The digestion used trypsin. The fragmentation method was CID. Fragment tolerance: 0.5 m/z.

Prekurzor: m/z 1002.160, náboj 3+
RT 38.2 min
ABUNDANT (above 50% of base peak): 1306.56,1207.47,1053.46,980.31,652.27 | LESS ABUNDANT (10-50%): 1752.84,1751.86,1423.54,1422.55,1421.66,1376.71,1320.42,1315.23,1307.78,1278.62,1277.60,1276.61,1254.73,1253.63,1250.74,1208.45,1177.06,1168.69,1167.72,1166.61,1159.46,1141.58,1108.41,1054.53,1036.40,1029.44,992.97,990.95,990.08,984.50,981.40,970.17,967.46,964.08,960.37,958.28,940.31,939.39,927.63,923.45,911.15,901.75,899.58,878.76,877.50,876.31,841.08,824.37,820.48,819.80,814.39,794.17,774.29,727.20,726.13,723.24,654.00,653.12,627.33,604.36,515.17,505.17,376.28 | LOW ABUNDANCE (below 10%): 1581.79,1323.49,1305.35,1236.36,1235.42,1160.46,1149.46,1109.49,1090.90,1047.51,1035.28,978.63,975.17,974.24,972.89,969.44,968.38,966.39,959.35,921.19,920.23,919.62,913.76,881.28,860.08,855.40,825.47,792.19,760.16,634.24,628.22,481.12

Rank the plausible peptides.
1. (+229.16)-GDYNDSVQVVDC(+57.02)GLSLNDTAFEK(+229.16) [firm]

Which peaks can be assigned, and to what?
y1 (376.28); y2 (505.17); y9++ (627.33); y3-H2O (634.24); y3 (652.27); y3 13C (653.12); y4 (723.24); b5 (794.17); b13++ (819.80); y5 (824.37); y5 13C (825.47); b14++ (876.31); b6 (881.28); y14++ (899.58); y6 (939.39); y6 13C (940.31); b16-H2O++ (967.46); b7 (980.31); b7 13C (981.40); y7-NH3 (1036.40); y7 (1053.46); y7 13C (1054.53); b18++ (1090.90); b8 (1108.41); b8 13C (1109.49); b19++ (1141.58); y8-NH3 (1149.46); y8 (1166.61); y8 13C (1167.72); b20++ (1177.06); b9 (1207.47); b9 13C (1208.45); b21++ (1250.74); y9 (1253.63); y9 13C (1254.73); b10 (1306.56); b22++ (1315.23); b11 (1421.66); b11 13C (1422.55); b14 (1751.86); b14 13C (1752.84)

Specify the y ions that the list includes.
y1, y2, y3, y4, y5, y6, y7, y8, y9 and y14.